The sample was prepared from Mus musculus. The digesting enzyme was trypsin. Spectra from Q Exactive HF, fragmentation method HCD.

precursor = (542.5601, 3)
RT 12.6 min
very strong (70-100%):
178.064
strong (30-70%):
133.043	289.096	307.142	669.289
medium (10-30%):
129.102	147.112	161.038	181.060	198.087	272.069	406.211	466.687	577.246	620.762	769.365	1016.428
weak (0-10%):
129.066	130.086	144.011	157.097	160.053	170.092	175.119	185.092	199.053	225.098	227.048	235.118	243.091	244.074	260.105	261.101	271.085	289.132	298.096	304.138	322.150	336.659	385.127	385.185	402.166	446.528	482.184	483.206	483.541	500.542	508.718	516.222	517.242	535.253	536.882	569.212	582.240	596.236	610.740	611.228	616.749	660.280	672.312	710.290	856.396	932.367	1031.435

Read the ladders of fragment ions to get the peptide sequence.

The precursor, m/z 542.5601 with charge state 3+, has neutral mass 1624.658 Da.

Here is the y series, read from the C-terminus and starting from water plus a proton (19.018):
y1 147.112: +128.094 = K
y2 307.142: +160.030 = C(+57.02)
y3 406.211: +99.069 = V
y4 535.253: +129.042 = E
y5 672.312: +137.059 = H
y6 769.365: +97.053 = P
y7 856.396: +87.031 = S
y8 1016.428: +160.032 = C(+57.02)
Interval from the last y ion to the full peptide (MH+): 609.24 = residues not identified by this step

The steps fix [609.24]C(cam)SPHEVC(cam)K, where a mass stands for residues that they leave open.

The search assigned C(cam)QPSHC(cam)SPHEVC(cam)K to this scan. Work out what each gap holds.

609.24 Da is C(cam)QPSH, whose residues add up to 609.233.
Its calculated mass is 1624.654 Da, and the precursor gives 1624.658.

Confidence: 0.99
What each peak is:
ion	m/z
y1-H2O	129.102
y1-NH3	130.086
a1	133.043
y1	147.112
int(PS-CO)	157.097
int(PS)	185.092
int(SH)	225.098
int(PH)	235.118
int(VC(cam))	260.105
a2	261.101
b2-H2O	271.085
b2-NH3	272.069
b2	289.096
y2-H2O	289.132
int(HC(cam))	298.096
int(PSH-H2O)	304.138
y2	307.142
int(PSH)	322.150
y5 2+	336.659
int(SHC(cam))	385.127
y6 2+	385.185
y3	406.211
y11 3+	446.528
int(PSHC(cam))	482.184
y8 2+	508.718
y4-H2O	517.242
y4	535.253
precursor-NH3 3+	536.882
int(PSHC(cam)S)	569.212
y9 2+	577.246
y10 2+	620.762
y11-H2O 2+	660.280
y11 2+	669.289
y5	672.312
y6	769.365
y7	856.396
y8	1016.428